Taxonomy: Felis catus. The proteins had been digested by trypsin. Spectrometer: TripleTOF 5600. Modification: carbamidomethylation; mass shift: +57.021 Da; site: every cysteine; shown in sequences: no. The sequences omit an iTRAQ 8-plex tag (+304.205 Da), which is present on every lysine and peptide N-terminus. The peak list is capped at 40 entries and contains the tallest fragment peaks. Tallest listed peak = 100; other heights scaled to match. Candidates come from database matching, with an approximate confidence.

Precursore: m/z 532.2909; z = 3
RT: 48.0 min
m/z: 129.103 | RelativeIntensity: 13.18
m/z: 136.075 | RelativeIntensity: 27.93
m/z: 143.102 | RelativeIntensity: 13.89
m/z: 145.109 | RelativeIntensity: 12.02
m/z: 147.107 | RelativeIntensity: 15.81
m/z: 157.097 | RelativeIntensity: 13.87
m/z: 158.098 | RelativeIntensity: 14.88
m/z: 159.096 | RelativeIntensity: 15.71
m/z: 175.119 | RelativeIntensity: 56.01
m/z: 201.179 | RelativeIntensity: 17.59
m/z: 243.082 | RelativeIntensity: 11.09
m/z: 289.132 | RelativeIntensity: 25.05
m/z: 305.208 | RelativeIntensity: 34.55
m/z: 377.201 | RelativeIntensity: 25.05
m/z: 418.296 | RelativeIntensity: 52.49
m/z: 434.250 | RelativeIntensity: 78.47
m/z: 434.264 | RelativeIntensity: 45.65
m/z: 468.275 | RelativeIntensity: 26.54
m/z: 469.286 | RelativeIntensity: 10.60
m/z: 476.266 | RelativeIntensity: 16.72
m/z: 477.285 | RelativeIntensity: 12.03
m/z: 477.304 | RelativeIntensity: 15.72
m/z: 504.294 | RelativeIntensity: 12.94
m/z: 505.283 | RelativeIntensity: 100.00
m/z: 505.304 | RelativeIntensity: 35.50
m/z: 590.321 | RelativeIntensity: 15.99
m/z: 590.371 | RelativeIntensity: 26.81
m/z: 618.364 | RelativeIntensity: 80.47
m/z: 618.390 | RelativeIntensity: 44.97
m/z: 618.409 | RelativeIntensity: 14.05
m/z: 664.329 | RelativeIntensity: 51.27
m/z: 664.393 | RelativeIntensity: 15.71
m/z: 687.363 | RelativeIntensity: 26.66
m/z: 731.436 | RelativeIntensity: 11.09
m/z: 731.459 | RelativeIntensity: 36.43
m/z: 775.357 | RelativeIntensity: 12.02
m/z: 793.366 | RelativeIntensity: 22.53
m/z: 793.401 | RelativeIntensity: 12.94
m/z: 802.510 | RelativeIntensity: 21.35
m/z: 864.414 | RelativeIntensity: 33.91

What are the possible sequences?
EALLAEMGVAMR (firm)

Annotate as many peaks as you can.
| m/z | ion |
|---|---|
| 175.119 | y1 +R |
| 377.201 | y3 +AM |
| 476.266 | y4 +V |
| 664.329 | y6 +MG |
| 793.366 | y7 +E |
| 864.414 | y8 +A |
| 434.250 | b1 +E |
| 505.283 | b2 +A |
| 618.364 | b3 +L |
| 731.459 | b4 +L |
| 802.510 | b5 +A |
| 289.132 | y2-17 |
| 775.357 | y7-18 |
| 477.304 | a2 |
| 590.371 | a3 |
| 129.103 | int GV-28 |
| 157.097 | int GV |

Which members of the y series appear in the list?
y1, y3, y4, y6, y7 and y8.

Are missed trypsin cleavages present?
None were missed.